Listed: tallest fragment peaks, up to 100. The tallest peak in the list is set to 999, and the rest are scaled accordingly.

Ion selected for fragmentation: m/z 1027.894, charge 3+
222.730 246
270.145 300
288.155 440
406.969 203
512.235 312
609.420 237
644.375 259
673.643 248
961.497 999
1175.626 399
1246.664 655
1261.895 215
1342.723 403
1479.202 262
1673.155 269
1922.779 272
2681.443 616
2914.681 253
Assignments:
* 644.375 = y6
* 961.497 = y9
* 1175.626 = y11
* 1246.664 = y12
* 2681.443 = y27
* 288.155 = b3
* 270.145 = b3-H2O
* 512.235 = PDAVE internal
Sequence: SVTLPDAVEPGKGTLGITVATIDTTGAVLER (0.60)
Measured neutral mass: 3080.660 Da

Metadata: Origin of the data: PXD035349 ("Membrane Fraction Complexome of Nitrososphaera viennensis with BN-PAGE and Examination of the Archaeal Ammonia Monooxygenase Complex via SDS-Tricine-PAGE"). Source species: Nitrososphaera viennensis EN76. Experimental condition: strain: EN76; material: membrane fraction; medium: freshwater medium with ammonium chloride and pyruvate; setting: continuous bioreactor culture; extract: n-dodecyl-beta-D-maltoside solubilised membrane proteins, gel bands. Protein digestion was performed with trypsin. MS used: Q Exactive HF. Multiply charged fragments may be listed at their singly charged m/z, since the data were charge-deconvoluted.